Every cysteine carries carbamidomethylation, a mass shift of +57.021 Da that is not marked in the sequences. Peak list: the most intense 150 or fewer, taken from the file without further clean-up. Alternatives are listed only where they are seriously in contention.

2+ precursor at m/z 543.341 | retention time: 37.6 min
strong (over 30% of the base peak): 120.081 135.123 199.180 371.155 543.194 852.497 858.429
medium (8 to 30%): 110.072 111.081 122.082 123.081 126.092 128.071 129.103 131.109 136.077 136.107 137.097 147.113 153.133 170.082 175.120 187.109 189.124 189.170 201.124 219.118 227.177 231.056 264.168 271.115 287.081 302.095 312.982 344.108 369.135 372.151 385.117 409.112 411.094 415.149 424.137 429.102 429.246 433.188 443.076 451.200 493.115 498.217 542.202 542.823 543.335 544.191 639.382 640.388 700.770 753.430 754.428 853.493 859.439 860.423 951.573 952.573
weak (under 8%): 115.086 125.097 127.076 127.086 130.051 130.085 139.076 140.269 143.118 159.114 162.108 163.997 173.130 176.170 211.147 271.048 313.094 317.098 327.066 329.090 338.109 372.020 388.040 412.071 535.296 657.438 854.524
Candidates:
#1 K[+6.0201]VVNPLFEK[+6.0201], probability 0.99
Calculated monoisotopic mass: 1084.6683 Da
Intensity explained: 26%
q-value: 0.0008
Source protein: Large ribosomal subunit protein eL8 (Rpl7a, P12970)
Protein's organism: Mus musculus
Stretches of unproven order: P5-L6, F7-E8
Assigned peaks: 120.08 imm. F, 135.12 y1-H2O, 136.11 y1-NH3, 153.13 y1, 264.17 y2-H2O, 429.25 y3, 639.38 y5, 640.39 y5 isotope, 657.44 b6, 753.43 y6, 754.43 y6 isotope, 852.50 y7, 951.57 y8, 952.57 y8 isotope

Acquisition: The biological source of the sample is Mus musculus. Digestion protease: trypsin. Acquisition details: instrument Orbitrap Exploris 480, fragmentation HCD.